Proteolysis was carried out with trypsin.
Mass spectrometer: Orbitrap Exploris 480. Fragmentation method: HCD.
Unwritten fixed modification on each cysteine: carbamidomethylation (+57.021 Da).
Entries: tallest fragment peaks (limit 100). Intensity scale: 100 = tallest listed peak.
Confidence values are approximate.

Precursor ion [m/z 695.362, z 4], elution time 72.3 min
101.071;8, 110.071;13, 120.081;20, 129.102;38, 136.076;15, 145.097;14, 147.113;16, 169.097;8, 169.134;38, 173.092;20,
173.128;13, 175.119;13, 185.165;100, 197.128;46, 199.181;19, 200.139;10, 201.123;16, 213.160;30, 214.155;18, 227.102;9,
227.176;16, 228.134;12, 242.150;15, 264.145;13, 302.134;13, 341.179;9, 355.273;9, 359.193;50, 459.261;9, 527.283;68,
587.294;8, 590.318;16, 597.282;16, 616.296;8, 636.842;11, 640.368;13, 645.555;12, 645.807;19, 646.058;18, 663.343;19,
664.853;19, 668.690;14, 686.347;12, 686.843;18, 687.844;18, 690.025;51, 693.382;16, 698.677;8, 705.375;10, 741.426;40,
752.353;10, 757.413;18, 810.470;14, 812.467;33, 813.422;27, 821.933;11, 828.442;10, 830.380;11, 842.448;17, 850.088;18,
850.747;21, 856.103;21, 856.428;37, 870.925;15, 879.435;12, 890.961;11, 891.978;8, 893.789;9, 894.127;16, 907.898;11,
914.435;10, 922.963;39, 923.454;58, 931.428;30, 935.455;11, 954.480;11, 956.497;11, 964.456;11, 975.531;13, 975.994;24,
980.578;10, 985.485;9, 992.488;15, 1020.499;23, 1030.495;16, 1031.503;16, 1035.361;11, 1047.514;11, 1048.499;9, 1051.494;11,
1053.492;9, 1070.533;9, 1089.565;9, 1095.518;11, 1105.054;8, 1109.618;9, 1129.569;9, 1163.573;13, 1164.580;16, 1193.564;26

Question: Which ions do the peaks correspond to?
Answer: 147.113 is y1, 359.193 is y3, 527.283 is y5, 264.145 is y5(2+), 640.368 is y6, 810.470 is y8, 980.578 is y10, 1109.618 is y11, 705.375 is y13(2+), 870.925 is y16(2+), 975.994 is y18(2+), 893.789 is y24(3+), 213.160 is b2, 828.442 is b7, 935.455 is b16(2+), 1020.499 is b18(2+), 129.102 is y1-H2O, 341.179 is y3-H2O, 1031.503 is y19-NH3(2+), 185.165 is a2, 242.150 is internal AVA, 101.071 is immonium Q, 110.071 is immonium H, 136.076 is immonium Y, 894.127 is y24(3+) isotope

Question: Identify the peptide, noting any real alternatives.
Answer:
1. VIETKEQPLDTDYHEAVAVIPAPDK | 0.99

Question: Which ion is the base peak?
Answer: The peak at m/z 185.165 is assigned to a2, which represents the first 2 residues (VI), charge 1+, minus CO.

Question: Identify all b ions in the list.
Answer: b2, b7, b16 and b18.